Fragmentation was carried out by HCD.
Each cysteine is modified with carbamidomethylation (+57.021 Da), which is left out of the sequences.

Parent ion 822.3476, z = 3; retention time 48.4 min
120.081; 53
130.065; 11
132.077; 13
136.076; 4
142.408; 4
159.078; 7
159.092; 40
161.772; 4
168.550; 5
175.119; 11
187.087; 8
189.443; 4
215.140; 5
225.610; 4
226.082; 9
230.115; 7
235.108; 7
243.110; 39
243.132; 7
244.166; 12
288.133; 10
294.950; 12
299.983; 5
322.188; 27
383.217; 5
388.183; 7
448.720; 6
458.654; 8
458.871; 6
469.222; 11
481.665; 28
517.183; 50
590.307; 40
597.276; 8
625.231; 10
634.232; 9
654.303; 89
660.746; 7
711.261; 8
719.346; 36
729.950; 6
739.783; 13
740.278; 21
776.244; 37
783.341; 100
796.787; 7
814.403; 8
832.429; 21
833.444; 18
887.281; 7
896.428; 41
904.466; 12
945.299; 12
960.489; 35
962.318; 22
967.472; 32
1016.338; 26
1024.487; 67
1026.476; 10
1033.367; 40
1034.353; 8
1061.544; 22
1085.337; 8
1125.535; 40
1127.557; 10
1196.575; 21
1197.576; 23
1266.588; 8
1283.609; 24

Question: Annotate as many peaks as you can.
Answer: 120.08 is imm. F | 159.08 is int. SA | 159.09 is imm. W | 175.12 is y1+ | 215.14 is int. LE-CO | 230.12 is int. ATG | 235.11 is int. FS | 243.13 is int. LE | 322.19 is y2+ | 448.72 is y7++ | 469.22 is y3+ | 590.31 is y5-CH4SO+ | 597.28 is y4+ | 654.30 is y5+ | 719.35 is y6-CH4SO+ | 783.34 is y6+ | 832.43 is y7-CH4SO+ | 896.43 is y7+ | 960.49 is y9-CH4SO+ | 967.47 is y8+ | 1024.49 is y9+ | 1061.54 is y10-CH4SO+ | 1125.54 is y10+ | 1196.58 is y11+ | 1197.58 is y11+ M+1 | 1266.59 is y12-NH3+ | 1283.61 is y12+

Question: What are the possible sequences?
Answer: QGQCGSCWAFSATGALEGQM[+15.9949]FR [0.99]

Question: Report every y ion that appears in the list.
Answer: y1, y2, y3, y4, y5, y6, y7, y8, y9, y10, y11 and y12.

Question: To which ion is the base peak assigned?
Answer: The peak at m/z 783.341 comes from y6+, that is, the last 6 residues (EGQMFR), charge 1+.